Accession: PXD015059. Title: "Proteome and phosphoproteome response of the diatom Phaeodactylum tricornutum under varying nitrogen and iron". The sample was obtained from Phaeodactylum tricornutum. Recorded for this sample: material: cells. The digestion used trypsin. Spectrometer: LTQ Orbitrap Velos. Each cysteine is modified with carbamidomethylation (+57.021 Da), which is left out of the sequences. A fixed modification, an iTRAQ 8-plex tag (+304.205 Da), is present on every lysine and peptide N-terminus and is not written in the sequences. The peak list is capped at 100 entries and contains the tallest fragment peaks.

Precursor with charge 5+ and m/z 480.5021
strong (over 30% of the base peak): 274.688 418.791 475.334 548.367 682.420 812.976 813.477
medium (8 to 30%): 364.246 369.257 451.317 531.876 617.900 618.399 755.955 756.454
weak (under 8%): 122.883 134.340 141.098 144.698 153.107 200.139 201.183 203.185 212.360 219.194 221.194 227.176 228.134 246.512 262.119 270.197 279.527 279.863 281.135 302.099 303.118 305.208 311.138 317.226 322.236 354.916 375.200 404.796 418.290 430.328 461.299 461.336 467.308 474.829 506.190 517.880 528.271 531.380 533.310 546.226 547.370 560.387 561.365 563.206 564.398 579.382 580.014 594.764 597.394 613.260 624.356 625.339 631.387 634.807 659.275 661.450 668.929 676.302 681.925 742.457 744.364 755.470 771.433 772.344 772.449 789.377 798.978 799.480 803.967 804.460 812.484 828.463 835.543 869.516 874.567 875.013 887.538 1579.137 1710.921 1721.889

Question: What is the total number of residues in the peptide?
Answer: The peptide is 13 residues long.

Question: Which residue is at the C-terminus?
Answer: Lysine, symbol K.

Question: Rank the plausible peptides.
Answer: KVLIGDEFNLLPK (prob. 99%)

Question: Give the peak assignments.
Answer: [(548.367, "y2"), (813.477, "b9^2+i"), (475.334, "b3^2"), (418.791, "b2^2"), (812.976, "b9^2"), (682.420, "b7^2"), (274.688, "y2^2"), (756.454, "b8^2+i"), (531.876, "b4^2"), (369.257, "b1^2"), (755.955, "b8^2"), (451.317, "y1"), (618.399, "b6^2+i"), (617.900, "b6^2"), (262.119, "FN internal"), (869.516, "b10^2"), (661.450, "y3"), (560.387, "b5^2"), (228.134, "NL internal"), (302.099, "GDE internal"), (804.460, "b9-NH3^2"), (375.200, "FNL internal"), (227.176, "LI internal"), (200.139, "NL-CO internal"), (803.967, "b9-H2O^2")]

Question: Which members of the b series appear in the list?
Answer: b1, b2, b3, b4, b5, b6, b7, b8, b9 and b10.

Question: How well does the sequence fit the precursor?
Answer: The error is -0.9 ppm relative to the theoretical m/z of 480.5025.

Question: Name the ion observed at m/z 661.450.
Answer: m/z 661.450 is assigned as y3, that is, the last 3 residues (LPK), charge 1+.